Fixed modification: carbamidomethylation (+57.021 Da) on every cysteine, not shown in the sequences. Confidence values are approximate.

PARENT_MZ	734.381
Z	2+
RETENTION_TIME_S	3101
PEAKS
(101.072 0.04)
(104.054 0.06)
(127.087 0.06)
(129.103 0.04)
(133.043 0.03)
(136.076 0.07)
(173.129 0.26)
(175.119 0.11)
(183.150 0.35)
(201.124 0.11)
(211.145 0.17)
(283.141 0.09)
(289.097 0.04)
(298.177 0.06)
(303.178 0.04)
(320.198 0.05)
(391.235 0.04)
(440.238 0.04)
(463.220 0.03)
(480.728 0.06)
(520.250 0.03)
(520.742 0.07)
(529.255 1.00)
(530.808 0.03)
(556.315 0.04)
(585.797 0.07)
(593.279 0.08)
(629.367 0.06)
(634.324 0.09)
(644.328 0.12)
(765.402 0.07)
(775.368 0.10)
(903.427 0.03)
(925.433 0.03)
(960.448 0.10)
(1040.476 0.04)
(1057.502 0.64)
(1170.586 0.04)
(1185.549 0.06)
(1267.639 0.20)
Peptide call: TVPLPGQMGFHQR
Confidence in the match: 99%
Could also be: none in contention
Modifications: none
Calculated monoisotopic mass: 1466.7453 Da
Matched intensity: 84%
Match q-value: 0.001
Source protein: Large ribosomal subunit protein uL3 (rpl3, Q6LX10)
Protein positions: 245-257
Cleavage: one end was not made by the enzyme
Stretches of unproven order: T1-V2, G9-F10
Assignments:
175.12  y1
303.18  y2
440.24  y3
644.33  y5
775.37  y6
903.43  y7
960.45  y8
480.73  y8^2+
1057.50  y9
529.26  y9^2+
1170.59  y10
585.80  y10^2+
1267.64  y11
634.32  y11^2+
201.12  b2
298.18  b3
1040.48  y9-NH3
520.74  y9-NH3^2+
173.13  a2
183.15  internal PL-CO
211.15  internal PL
283.14  internal PGQ
101.07  Imm-Q
104.05  Imm-M

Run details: In terms of species, the sample is from Methanococcus maripaludis. The study asks which genes and proteins of the methanogenic archaeon Methanococcus maripaludis respond to selenium supply. Five replicate cultures grown with selenite (culture 0) were serially passaged eight times in selenium-free medium (cultures 1 to 8), and the proteome and transcriptome of selenium-adequate and selenium-depleted cells were compared. Selenium sources and putative transporter mutants were further tested with a reporter strain. Sample details: strain: JJ (DSM 2067); genome: CP026606; material: cells; medium: McSe medium. Proteins were proteolysed with trypsin. Instrument used: Q Exactive. Fragmentation used: HCD.